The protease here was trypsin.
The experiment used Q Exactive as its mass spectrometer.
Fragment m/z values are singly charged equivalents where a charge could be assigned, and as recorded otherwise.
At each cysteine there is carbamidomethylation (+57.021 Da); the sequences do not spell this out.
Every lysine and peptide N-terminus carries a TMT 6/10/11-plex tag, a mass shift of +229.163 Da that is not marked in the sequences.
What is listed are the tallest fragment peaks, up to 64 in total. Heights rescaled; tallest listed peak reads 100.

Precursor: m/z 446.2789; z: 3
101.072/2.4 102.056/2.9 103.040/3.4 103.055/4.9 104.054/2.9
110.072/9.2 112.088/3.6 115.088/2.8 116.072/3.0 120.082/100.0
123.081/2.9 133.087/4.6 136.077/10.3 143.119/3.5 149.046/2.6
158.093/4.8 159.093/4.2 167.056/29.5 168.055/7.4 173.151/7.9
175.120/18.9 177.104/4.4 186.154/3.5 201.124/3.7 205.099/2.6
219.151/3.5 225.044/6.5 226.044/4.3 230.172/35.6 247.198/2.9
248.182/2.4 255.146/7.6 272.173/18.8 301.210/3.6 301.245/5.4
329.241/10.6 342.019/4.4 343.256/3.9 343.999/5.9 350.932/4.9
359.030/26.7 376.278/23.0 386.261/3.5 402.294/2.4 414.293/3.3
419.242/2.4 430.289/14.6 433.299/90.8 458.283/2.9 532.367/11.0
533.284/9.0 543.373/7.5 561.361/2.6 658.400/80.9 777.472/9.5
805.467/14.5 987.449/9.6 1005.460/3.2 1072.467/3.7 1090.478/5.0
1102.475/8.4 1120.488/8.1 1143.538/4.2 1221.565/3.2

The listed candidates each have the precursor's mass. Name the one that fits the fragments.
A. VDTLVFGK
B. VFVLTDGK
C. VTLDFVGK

Candidate C. Count of matched b and y ions: 4 for A, 3 for B and 8 for C.

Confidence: secure
Fragment matches: 120.082 is imm F, 230.172 is tag ion, 301.245 is a1, 329.241 is b1, 376.278 is y1, 402.294 is a2, 430.289 is b2, 433.299 is y2, 532.367 is y3, 543.373 is b3, 658.400 is b4, 777.472 is a5, 805.467 is b5